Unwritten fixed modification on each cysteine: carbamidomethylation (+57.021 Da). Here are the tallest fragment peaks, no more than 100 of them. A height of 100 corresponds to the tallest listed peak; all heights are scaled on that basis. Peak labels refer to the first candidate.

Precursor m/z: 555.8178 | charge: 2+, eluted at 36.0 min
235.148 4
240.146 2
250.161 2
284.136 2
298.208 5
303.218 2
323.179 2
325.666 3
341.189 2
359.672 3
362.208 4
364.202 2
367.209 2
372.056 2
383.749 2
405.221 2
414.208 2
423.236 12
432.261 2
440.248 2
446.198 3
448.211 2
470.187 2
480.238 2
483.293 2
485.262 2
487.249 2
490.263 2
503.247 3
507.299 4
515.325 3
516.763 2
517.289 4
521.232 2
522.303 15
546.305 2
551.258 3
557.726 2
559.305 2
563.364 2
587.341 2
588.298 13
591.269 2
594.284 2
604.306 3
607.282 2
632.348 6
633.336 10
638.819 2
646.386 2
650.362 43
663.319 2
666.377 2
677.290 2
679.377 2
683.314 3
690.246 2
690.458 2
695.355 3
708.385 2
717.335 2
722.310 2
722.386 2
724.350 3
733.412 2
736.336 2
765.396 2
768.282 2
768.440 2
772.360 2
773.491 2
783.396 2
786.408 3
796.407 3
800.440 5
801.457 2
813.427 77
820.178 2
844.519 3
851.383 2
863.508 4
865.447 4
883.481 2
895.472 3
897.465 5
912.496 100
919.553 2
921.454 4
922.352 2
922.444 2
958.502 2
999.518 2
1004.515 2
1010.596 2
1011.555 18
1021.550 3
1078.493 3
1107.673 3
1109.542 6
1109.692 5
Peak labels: 423.24: y3, 522.30: y4, 650.36: y5, 813.43: y6, 912.50: y7, 1011.56: y8, 298.21: b3, 405.22: y3-H2O, 632.35: y5-H2O, 633.34: y5-NH3, 796.41: y6-NH3, 895.47: y7-NH3, 362.21: int(VVY), 490.26: int(VVYQ)
First choice: VVVYQVFTR
Assignment confidence: 99%
Modified residues: none; Precursor mass error: -2.1 ppm; Explained intensity: 58%; Bond coverage: 6 of 8; From protein: Glycosidase (SAMN05444388_105341, A0A1M5PF01); Residues: 40-48

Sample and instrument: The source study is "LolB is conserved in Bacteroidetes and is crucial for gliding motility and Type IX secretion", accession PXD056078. The sample derives from Flavobacterium johnsoniae. The protease here was trypsin. The instrument in this experiment was timsTOF Pro.